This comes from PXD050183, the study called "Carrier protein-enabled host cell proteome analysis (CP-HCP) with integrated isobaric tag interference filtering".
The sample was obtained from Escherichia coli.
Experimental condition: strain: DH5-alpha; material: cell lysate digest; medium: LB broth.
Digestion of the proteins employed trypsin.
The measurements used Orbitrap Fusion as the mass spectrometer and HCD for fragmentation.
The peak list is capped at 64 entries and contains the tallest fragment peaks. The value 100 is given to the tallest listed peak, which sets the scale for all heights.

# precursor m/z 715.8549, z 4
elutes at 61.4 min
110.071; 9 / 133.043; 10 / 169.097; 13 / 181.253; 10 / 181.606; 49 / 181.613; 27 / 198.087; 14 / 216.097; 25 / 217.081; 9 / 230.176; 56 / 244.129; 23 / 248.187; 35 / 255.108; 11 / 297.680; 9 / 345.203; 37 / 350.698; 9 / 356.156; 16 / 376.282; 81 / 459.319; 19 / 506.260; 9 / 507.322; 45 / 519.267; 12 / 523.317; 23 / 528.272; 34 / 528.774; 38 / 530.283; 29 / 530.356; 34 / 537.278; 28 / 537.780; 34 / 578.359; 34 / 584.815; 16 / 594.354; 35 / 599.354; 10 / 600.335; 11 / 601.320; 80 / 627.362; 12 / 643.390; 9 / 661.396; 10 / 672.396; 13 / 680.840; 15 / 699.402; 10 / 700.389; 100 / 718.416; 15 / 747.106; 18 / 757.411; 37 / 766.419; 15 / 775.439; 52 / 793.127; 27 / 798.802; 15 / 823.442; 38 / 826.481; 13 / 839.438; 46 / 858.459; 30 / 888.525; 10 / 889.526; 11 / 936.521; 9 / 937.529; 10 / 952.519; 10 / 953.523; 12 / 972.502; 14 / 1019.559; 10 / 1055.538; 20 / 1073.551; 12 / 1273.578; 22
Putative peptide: [TMT6plex]-N[Deamidated]GQAVGTNTIGSSEAC[Carbamidomethyl]M[Oxidation]LGGMAMK[TMT6plex] (medium, 80%) or [TMT6plex]-N[Deamidated]GQAVGTNTIGSSEAC[Carbamidomethyl]MLGGMAM[Oxidation]K[TMT6plex] (very low, 10%) or [TMT6plex]-N[Deamidated]GQAVGTNTIGSSEAC[Carbamidomethyl]MLGGM[Oxidation]AMK[TMT6plex] (very low, 10%)
The site of the modification is ambiguous.
Peaks accounted for for the first candidate:
110.071; 9 "unknown" / 133.043; 10 "imm C(cam)" / 169.097; 13 "unknown" / 181.253; 10 "unknown" / 181.606; 49 "unknown" / 181.613; 27 "unknown" / 198.087; 14 "unknown" / 216.097; 25 "unknown" / 217.081; 9 "unknown" / 230.176; 56 "unknown" / 244.129; 23 "unknown" / 248.187; 35 "unknown" / 255.108; 11 "unknown" / 297.680; 9 "unknown" / 345.203; 37 "b1" / 350.698; 9 "unknown" / 356.156; 16 "unknown" / 376.282; 81 "y1" / 459.319; 19 "unknown" / 506.260; 9 "unknown" / 507.322; 45 "y2" / 519.267; 12 "unknown" / 523.317; 23 "unknown" / 528.272; 34 "unknown" / 528.774; 38 "unknown" / 530.283; 29 "b3" / 530.356; 34 "unknown" / 537.278; 28 "unknown" / 537.780; 34 "unknown" / 578.359; 34 "y3" / 584.815; 16 "unknown" / 594.354; 35 "unknown" / 599.354; 10 "unknown" / 600.335; 11 "unknown" / 601.320; 80 "b4" / 627.362; 12 "unknown" / 643.390; 9 "unknown" / 661.396; 10 "unknown" / 672.396; 13 "a5" / 680.840; 15 "unknown" / 699.402; 10 "unknown" / 700.389; 100 "b5" / 718.416; 15 "unknown" / 747.106; 18 "unknown" / 757.411; 37 "b6" / 766.419; 15 "y5" / 775.439; 52 "unknown" / 793.127; 27 "unknown" / 798.802; 15 "unknown" / 823.442; 38 "y6" / 826.481; 13 "unknown" / 839.438; 46 "unknown" / 858.459; 30 "b7" / 888.525; 10 "unknown" / 889.526; 11 "unknown" / 936.521; 9 "y7" / 937.529; 10 "y7 iso1" / 952.519; 10 "unknown" / 953.523; 12 "unknown" / 972.502; 14 "b8" / 1019.559; 10 "unknown" / 1055.538; 20 "b9-H2O" / 1073.551; 12 "b9" / 1273.578; 22 "unknown"